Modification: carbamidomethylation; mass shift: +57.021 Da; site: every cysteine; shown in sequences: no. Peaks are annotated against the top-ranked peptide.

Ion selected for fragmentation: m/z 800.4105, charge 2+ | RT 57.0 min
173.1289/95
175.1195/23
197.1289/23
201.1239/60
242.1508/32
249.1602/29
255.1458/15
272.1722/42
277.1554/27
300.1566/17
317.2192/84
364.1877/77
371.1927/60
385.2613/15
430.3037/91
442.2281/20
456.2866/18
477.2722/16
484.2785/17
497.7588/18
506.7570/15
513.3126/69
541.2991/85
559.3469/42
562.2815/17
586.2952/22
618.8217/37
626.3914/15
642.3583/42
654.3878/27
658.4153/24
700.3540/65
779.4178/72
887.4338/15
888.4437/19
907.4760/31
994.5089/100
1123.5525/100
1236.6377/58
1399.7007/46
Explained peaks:
173.1289  a2
175.1195  y1
201.1239  b2
242.1508  GAL internal
249.1602  IY-CO internal
255.1458  y2-NH3
272.1722  y2
277.1554  IY internal
364.1877  b3
371.1927  EGAL internal
385.2613  y3
477.2722  b4
497.7588  y9++
513.3126  y5
562.2815  y10++
618.8217  y11++
642.3583  y6
700.3540  y12++
779.4178  y7
907.4760  y8
994.5089  y9
1123.5525  y10
1236.6377  y11
1399.7007  y12
Putative peptide: SIYLESQHEGALPR (confidence 0.99)
Mods: none
Calculated mass: 1598.8053 Da
Error: +0.7 ppm
Bonds covered: 11 of 13
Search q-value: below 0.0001
Taxon: Bombyx mori
Precursor neutral mass: 1598.806 Da

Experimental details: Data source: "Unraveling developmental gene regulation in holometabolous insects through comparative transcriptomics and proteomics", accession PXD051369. The sample was sourced from Bombyx mori. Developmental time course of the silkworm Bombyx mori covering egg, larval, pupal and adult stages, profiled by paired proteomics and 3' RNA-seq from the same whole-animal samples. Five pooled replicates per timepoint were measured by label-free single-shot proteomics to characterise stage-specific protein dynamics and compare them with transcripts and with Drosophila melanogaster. Sample conditions: material: whole animal; time: pupa, day 3 post-pupation; stage: pupa. Digestion was done with trypsin. MS/MS on Orbitrap Exploris 480, fragmentation by HCD.